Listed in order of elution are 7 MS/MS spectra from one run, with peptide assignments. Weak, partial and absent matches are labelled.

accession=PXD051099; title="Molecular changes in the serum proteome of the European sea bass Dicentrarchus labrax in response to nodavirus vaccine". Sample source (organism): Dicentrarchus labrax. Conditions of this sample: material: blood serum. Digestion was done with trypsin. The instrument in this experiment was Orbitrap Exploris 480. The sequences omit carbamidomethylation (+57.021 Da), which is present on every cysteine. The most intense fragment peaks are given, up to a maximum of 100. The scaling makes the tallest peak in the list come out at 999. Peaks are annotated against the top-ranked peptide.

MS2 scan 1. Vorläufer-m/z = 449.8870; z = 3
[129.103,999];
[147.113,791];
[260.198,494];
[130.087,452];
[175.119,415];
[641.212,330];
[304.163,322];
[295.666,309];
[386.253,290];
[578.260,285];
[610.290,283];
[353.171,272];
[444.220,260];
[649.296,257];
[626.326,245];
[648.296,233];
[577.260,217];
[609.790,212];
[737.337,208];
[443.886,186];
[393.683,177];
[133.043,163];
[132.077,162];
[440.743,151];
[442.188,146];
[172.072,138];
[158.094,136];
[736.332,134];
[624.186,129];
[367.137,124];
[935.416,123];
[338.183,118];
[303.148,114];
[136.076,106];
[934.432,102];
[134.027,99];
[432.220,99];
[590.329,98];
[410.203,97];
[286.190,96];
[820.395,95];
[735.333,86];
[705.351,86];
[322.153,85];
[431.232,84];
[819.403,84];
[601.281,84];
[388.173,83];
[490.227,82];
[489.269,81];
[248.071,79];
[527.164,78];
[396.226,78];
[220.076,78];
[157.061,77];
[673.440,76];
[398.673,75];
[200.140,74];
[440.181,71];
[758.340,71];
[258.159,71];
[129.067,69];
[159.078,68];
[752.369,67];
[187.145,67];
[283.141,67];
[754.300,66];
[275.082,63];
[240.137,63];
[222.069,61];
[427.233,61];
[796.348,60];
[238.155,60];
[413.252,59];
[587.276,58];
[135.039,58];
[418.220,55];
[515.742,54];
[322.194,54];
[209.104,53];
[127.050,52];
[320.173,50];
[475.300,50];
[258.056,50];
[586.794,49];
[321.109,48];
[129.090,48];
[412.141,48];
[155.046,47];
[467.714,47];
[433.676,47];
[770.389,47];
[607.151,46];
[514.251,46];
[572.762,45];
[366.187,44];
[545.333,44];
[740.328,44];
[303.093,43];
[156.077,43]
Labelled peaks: y1 +K 147.11, y4 +RTA 475.30, y4++ 238.16, y5 +D 590.33, y5++ 295.67, y6 +D 705.35, y7 +N 819.40, y7++ 410.20, y8 +D 934.43, y8++ 467.71, y11++ +GN(+0.98)I 610.29, b6++ 322.15, b7 +D 758.34, b11++ 601.28, y1-H2O 129.10, y1-NH3 130.09, y2-H2O 200.14, y9-NH3++ 515.74, y10-H2O++ 572.76, b3-H2O 283.14, b4-H2O 396.23, b7-H2O 740.33, precursor-H2O+++ 443.89, precursor-NH3+++ 444.22
Candidate: KGN(+0.98)IDNDDRTAK
Match probability: 55%
Runners-up: KGNIDN(+0.98)DDRTAK (30%)

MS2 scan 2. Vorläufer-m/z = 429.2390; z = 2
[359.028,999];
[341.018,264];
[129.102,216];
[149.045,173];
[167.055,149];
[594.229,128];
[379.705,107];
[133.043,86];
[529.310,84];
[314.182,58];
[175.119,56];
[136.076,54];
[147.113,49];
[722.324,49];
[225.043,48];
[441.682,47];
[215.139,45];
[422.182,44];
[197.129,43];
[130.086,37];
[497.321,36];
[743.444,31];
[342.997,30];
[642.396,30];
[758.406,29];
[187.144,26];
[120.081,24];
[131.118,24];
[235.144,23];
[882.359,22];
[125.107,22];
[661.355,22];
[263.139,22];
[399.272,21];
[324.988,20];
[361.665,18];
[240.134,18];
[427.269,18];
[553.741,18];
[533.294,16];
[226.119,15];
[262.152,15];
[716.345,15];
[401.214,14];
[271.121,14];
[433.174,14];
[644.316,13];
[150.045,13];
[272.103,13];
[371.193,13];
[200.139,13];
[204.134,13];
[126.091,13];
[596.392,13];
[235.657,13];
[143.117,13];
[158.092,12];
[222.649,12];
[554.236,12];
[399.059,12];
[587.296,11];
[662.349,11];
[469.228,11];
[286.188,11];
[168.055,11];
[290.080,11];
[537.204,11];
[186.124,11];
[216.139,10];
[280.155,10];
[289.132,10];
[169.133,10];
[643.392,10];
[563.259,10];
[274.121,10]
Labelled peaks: y1 +K 147.11, y2 +G 204.13, y5 +DLT 533.29, y6 +Q 661.36, y7 +P 758.41, y7++ 379.71, b2 +VP 197.13, y1-H2O 129.10, y1-NH3 130.09, y2-H2O 186.12, y7-NH3++ 371.19, a2 169.13
Candidate: VPQDLTGK
Match probability: 80%
Runners-up: none close

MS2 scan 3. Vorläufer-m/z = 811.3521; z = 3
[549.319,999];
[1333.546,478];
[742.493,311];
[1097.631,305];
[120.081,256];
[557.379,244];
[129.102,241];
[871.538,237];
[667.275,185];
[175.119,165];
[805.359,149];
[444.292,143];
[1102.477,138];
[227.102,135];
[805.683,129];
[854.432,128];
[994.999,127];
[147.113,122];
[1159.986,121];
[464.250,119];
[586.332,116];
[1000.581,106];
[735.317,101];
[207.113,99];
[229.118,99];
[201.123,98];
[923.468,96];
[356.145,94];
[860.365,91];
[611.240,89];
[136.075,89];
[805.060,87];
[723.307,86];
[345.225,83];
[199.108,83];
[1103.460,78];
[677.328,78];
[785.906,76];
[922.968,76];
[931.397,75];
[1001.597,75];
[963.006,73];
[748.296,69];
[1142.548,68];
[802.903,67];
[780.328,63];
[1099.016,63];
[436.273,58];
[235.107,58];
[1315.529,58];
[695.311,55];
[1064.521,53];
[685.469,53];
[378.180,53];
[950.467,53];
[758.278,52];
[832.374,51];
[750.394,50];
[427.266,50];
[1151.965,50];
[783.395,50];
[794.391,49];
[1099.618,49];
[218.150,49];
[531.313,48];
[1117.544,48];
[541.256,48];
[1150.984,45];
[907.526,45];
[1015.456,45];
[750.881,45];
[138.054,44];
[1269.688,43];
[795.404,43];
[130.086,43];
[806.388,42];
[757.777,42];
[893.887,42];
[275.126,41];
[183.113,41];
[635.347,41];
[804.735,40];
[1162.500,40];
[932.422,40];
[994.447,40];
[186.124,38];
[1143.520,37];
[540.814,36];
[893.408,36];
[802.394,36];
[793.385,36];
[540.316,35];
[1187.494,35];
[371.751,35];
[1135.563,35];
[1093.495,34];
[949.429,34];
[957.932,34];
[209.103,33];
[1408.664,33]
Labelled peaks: y1 +K 147.11, y2 +A 218.15, y3 +C 378.18, y6 +AEV 677.33, y15++ 893.41, y16++ +E 957.93, y17++ +D 1015.46, y19++ +SS 1102.48, y19+++ 735.32, y20++ +D 1159.99, b2 +ID 229.12, y1-H2O 129.10, y1-NH3 130.09, y16-NH3++ 949.43, y20-H2O++ 1150.98, a2 201.12, precursor-H2O+++ 805.36, precursor-NH3+++ 805.68
Candidate: IDSSDESNIEQEEIKAEVCAK and a calcium ion in place of two protons (+37.947 Da), position not fixed by the fragments
Match probability: 40%
Runners-up: none close

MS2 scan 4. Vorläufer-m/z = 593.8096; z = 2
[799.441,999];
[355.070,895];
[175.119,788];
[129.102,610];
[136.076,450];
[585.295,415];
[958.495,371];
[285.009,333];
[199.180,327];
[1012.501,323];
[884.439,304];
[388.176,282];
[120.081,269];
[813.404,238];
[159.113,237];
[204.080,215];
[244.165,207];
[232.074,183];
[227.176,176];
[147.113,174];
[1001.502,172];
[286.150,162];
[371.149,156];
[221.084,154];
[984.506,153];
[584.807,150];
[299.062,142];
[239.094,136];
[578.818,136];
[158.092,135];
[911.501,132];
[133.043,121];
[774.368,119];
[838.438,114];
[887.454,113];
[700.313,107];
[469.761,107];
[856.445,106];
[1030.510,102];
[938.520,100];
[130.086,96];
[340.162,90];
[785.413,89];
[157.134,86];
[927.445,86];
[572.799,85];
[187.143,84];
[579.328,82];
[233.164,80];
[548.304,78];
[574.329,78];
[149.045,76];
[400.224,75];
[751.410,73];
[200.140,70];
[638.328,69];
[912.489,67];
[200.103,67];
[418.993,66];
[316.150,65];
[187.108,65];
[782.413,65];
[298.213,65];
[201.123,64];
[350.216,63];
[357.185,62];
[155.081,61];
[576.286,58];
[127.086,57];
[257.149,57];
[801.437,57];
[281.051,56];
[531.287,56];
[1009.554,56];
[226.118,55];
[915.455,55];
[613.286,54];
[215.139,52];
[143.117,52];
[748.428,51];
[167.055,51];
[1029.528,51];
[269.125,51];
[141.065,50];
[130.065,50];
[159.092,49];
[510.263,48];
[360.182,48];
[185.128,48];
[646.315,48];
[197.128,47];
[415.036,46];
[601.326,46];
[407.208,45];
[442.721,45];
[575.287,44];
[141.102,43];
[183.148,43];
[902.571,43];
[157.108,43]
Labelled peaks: y1 +R 175.12, y5 574.33, y7 +PQ 799.44, y7++ 400.22, b2 +CA 232.07, b3 +R 388.18, b5 +PQ 613.29, b6 +S 700.31, b7 +L 813.40, b7++ 407.21, b8 +A 884.44, b8++ 442.72, b9 +Q 1012.50, y1-H2O 157.11, y1-NH3 158.09, y2-NH3 286.15, y3-NH3 357.19, y7-NH3 782.41, y8-NH3 938.52, y8-NH3++ 469.76, y9-NH3 1009.55, b3-NH3 371.15, a1 133.04, a2 204.08, a3 360.18, a8 856.45, a9 984.51, precursor-H2O++ 584.81, precursor-NH3++ 585.30
Candidate: CARPQSLAQR
Match probability: 99%
Runners-up: none close
Modifications: only the fixed ones
Molecular formula: C47H83N19O15S
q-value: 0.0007
Organism: Dicentrarchus labrax
Specificity: one end was not made by the enzyme
Residues whose order the peaks leave open: C1-A2, P4-Q5

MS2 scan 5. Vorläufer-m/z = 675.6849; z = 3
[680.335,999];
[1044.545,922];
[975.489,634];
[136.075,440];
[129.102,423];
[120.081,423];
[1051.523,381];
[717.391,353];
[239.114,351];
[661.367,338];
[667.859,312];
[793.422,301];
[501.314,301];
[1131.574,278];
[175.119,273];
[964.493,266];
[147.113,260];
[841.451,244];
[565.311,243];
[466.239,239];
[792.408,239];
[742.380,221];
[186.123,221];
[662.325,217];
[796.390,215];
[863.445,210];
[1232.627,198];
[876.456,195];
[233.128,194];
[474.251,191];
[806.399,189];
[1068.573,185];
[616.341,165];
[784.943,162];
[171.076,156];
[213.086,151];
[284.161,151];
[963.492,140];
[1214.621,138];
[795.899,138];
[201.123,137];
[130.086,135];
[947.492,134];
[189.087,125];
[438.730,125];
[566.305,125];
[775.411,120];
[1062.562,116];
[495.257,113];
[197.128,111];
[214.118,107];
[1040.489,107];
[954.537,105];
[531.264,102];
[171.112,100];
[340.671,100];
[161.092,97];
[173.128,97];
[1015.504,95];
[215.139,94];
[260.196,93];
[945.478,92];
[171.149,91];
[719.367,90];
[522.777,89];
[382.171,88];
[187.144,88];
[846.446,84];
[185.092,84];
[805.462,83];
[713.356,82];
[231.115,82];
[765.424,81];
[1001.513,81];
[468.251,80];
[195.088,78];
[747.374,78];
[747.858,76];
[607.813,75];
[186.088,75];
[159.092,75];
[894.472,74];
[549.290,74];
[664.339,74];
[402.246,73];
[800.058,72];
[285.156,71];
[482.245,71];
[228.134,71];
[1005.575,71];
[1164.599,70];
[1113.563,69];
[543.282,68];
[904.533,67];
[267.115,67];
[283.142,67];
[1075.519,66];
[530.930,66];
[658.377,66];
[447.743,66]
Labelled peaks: y1 +R 175.12, y3 +NL 402.25, y4 +V 501.31, y5 +D 616.34, y6 +T 717.39, y8 +T(-18.01)F 947.49, y8++ 474.25, y9 +P 1044.55, y9++ 522.78, y10 +S 1131.57, y11 +T 1232.63, b2 +HT 239.11, b4 +LN 466.24, b5 +V 565.31, b6 +D 680.34, b6++ 340.67, b7 +I 793.42, b8 +T 894.47, y7-H2O 846.45, y10-H2O 1113.56, y11-H2O 1214.62, y11-H2O++ 607.81, b6-H2O 662.33, b7-H2O 775.41, b8-H2O 876.46, b8-H2O++ 438.73, b9-H2O 963.49, b9-H2O++ 482.25, b10-NH3++ 531.26, a7 765.42, internal-TS-CO 161.09, internal-TS-H2O 171.08, internal-SP 185.09, internal-NV-CO 186.12, internal-TL-CO 187.14, internal-TS 189.09, internal-TL-H2O 197.13, internal-NV 214.12, internal-TL 215.14, internal-LN 228.13, immonium F 120.08
Candidate: HTLNVDITSPT(-18.01)FTDVNLR
Match probability: 75%
Runners-up: none close

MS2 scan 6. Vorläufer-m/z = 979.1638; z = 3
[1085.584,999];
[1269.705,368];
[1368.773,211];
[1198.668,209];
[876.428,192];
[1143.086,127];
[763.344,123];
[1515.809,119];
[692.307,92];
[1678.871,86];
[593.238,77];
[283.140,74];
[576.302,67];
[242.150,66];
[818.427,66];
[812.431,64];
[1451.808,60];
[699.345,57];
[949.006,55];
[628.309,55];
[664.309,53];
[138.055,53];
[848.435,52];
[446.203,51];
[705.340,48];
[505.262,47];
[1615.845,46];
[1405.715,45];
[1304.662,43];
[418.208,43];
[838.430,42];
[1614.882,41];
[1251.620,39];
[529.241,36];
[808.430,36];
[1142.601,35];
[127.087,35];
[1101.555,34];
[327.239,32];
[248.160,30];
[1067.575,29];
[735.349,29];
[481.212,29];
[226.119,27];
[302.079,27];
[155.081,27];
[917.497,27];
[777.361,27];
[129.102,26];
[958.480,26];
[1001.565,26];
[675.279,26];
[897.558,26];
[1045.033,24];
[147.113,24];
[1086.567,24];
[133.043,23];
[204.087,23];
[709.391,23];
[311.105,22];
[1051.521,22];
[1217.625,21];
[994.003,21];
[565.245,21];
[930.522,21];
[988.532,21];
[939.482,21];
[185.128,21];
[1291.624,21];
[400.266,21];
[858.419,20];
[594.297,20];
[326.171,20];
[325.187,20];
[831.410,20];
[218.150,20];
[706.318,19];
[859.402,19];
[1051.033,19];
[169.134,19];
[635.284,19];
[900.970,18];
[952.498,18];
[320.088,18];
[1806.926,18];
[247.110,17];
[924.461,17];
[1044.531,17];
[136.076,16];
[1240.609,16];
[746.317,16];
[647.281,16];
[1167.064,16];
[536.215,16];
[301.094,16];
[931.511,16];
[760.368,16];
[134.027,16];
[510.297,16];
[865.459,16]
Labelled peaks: y1 +K 147.11, y3 +RP 400.27, y8 930.52, y9 +A 1001.57, y11 +SE 1217.63, y12 +S 1304.66, y13 +T 1405.72, y15 +PL 1615.85, y15++ 808.43, y16++ +N 865.46, y17++ +A 900.97, y18++ +N(+0.98) 958.48, y19++ +A 994.00, y20++ +N 1051.03, y21++ +T 1101.56, y22++ +M 1167.06, y23++ +F 1240.61, b2 +LA 185.13, b3 +G 242.15, y1-H2O 129.10, immonium C(cam) 133.04
Candidate: LAGLTFMTNAN(+0.98)ANPLTSSEACTAVVRPK
Match probability: 85%
Runners-up: none close
Modifications: deamidation on N11
Molecular formula: C125H207N35O42S2
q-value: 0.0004
Residues whose order the peaks leave open: L1-A2, L4-T5, P14-L15, S18-E19, C21-V25, R26-P27

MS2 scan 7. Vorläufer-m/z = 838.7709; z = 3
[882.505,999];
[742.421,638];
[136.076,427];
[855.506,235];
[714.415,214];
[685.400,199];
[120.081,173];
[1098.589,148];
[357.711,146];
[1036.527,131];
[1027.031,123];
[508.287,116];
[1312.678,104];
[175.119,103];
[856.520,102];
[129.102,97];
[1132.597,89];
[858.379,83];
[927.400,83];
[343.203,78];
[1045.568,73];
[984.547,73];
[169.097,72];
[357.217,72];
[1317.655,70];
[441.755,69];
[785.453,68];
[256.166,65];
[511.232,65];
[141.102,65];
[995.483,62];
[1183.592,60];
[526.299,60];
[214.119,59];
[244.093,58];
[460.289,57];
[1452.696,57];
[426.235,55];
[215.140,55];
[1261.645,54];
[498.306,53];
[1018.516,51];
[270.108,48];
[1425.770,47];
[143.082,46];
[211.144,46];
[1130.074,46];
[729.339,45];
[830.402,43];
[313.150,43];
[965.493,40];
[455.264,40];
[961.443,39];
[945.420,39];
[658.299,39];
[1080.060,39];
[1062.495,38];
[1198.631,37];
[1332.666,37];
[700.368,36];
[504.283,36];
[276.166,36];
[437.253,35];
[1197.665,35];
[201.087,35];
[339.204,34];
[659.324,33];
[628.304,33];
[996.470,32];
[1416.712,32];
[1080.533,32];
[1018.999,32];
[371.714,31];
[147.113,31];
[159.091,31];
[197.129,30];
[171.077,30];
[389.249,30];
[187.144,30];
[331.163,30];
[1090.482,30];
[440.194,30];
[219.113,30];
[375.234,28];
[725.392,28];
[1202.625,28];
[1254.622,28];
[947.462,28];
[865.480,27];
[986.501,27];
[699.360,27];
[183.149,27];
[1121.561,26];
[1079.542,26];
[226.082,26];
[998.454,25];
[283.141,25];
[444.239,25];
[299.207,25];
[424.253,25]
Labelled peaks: y1 +R 175.12, y2 +T 276.17, y3 +L 389.25, y4 +A 460.29, y6 +PQ 685.40, y6++ 343.20, y7 +G 742.42, y7++ 371.71, y8 +I 855.51, y9 +E 984.55, y10 +N 1098.59, y11 +V 1197.67, y12 +D 1312.68, y13 +I 1425.77, y18++ 1079.54, y19++ +T 1130.07, b2 +AA 143.08, b3 +I 256.17, b4 +T 357.22, b8 961.44, b10 +KI 1202.63, b11 +D 1317.66, b11++ 659.32, b12 +V 1416.71, b14++ +NE 830.40, y7-NH3 725.39, y17-H2O++ 1027.03, y19-NH3++ 1121.56, b4-H2O 339.20, b5-H2O 426.24, b6-H2O 628.30, b18-H2O++ 1019.00, internal-GPQ 283.14, immonium W 159.09
Candidate: AAITSW(+15.99)WEKIDVNEIGPQALTR
Match probability: 60%
Runners-up: AAITSWW(+15.99)EKIDVNEIGPQALTR (15%)